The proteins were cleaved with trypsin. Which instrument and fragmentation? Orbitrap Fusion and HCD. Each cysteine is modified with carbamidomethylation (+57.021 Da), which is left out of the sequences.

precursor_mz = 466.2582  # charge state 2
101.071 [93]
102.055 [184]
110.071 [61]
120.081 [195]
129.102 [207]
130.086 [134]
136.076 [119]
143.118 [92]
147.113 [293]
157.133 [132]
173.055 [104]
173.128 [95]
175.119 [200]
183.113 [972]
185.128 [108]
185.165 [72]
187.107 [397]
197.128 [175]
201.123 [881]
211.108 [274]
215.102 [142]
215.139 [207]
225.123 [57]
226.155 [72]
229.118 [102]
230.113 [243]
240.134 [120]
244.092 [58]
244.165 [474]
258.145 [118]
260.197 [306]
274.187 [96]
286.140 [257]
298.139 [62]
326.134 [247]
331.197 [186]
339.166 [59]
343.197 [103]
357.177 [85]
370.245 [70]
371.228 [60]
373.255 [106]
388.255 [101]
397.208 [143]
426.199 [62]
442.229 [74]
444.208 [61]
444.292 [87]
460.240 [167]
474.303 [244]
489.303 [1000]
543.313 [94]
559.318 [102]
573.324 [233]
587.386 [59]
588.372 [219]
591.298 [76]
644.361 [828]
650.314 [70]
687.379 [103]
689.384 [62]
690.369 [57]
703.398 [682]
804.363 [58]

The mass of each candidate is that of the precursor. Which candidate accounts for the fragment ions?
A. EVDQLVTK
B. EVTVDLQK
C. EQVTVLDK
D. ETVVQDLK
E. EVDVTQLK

Answer E: EVDVTQLK.

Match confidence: very strong, 99%
Peak annotations: 147.113 [y1] | 260.197 [y2] | 388.255 [y3] | 489.303 [y4] | 588.372 [y5] | 703.398 [y6] | 229.118 [b2] | 129.102 [y1-18] | 130.086 [y1-17] | 370.245 [y3-18] | 371.228 [y3-17] | 343.197 [y6-18^2] | 211.108 [b2-18] | 326.134 [b3-18] | 102.055 [a1] | 201.123 [a2] | 444.208 [int(DVTQ)] | 101.071 [imm(Q)]
Probable co-eluting peptide: DGIAIESPK (2+), giving 173.055 [b2] | 244.165 [y2] | 286.140 [b3] | 331.197 [y3] | 357.177 [b4] | 460.240 [y4] | 573.324 [y5] | 644.361 [y6]